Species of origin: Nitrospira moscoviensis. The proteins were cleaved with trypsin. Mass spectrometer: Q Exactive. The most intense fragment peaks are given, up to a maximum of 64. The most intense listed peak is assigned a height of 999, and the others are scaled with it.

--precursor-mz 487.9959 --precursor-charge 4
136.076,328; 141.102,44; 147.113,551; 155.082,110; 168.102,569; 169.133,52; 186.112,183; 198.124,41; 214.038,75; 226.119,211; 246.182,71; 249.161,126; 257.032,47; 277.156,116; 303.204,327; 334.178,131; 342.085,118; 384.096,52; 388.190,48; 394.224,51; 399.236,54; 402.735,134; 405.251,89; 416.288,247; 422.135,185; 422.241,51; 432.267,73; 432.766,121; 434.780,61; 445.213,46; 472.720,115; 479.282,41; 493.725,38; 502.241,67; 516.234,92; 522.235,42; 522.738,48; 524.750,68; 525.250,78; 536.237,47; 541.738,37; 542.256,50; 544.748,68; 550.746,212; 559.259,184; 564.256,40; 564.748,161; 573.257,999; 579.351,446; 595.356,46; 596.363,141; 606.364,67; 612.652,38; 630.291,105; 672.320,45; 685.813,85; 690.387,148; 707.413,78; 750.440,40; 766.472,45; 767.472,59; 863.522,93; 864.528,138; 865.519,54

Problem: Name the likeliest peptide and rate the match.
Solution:
1. GGGSSRNGRDSNPQYLGVK - confident

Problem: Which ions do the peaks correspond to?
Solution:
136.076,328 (Imm-Y); 141.102,44 (n/a); 147.113,551 (y(1)); 155.082,110 (n/a); 168.102,569 (n/a); 169.133,52 (n/a); 186.112,183 (n/a); 198.124,41 (internal-PQ-CO); 214.038,75 (n/a); 226.119,211 (internal-PQ); 246.182,71 (y(2)); 249.161,126 (internal-YL-CO); 257.032,47 (n/a); 277.156,116 (internal-YL); 303.204,327 (y(3)); 334.178,131 (internal-YLG); 342.085,118 (n/a); 384.096,52 (n/a); 388.190,48 (n/a); 394.224,51 (y(7)-NH3^2+); 399.236,54 (n/a); 402.735,134 (y(7)^2+); 405.251,89 (n/a); 416.288,247 (y(4)); 422.135,185 (n/a); 422.241,51 (n/a); 432.267,73 (n/a); 432.766,121 (n/a); 434.780,61 (n/a); 445.213,46 (internal-SSRN); 472.720,115 (b(10)^2+); 479.282,41 (n/a); 493.725,38 (n/a); 502.241,67 (b(6)); 516.234,92 (b(11)^2+); 522.235,42 (n/a); 522.738,48 (n/a); 524.750,68 (n/a); 525.250,78 (n/a); 536.237,47 (n/a); 541.738,37 (n/a); 542.256,50 (n/a); 544.748,68 (n/a); 550.746,212 (n/a); 559.259,184 (n/a); 564.256,40 (b(12)-H2O^2+); 564.748,161 (b(12)-NH3^2+); 573.257,999 (b(12)^2+); 579.351,446 (y(5)); 595.356,46 (n/a); 596.363,141 (n/a); 606.364,67 (n/a); 612.652,38 (n/a); 630.291,105 (n/a); 672.320,45 (n/a); 685.813,85 (b(14)^2+); 690.387,148 (y(6)-NH3); 707.413,78 (y(6)); 750.440,40 (n/a); 766.472,45 (n/a); 767.472,59 (n/a); 863.522,93 (n/a); 864.528,138 (n/a); 865.519,54 (n/a)
Looks chimeric with: KNVGPVPGIGHRVK, charge 3, m/z 486.63; its peaks: b(4) 399.24, b(6) 595.36, y(5) 596.36, y(7) 766.47, y(8) 863.52